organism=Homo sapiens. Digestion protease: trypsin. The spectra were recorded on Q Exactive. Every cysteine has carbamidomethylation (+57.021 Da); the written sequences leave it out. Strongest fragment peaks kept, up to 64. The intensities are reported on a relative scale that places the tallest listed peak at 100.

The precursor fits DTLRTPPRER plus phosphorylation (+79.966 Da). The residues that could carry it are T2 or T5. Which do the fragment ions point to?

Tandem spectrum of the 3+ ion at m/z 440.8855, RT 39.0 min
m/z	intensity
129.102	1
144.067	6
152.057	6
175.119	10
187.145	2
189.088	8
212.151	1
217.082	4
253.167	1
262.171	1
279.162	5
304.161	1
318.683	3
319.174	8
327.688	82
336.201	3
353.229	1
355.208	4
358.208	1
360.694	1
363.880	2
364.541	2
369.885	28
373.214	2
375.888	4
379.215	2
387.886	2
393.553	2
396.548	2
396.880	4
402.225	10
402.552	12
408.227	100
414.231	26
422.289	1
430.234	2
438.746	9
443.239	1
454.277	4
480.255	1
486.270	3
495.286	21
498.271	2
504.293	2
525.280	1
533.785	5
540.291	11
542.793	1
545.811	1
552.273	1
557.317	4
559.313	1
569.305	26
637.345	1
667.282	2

What is seen for b2 at 217.082 and b4 at 486.270 fits T5 and does not fit T2. Site: T5. Peptide: DTLRT[Phospho]PPRER.

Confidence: high, 99%
Explained peaks:
175.119 → y1
189.088 → a2
217.082 → b2
279.162 → y4^2
304.161 → y2
318.683 → y5-18^2
319.174 → y5-17^2
327.688 → y5^2
408.227 → precursor-98^3
443.239 → y3-17
480.255 → int PPRE
486.270 → b4
540.291 → y4-17
557.317 → y4
569.305 → b5-98
637.345 → y5-17
667.282 → b5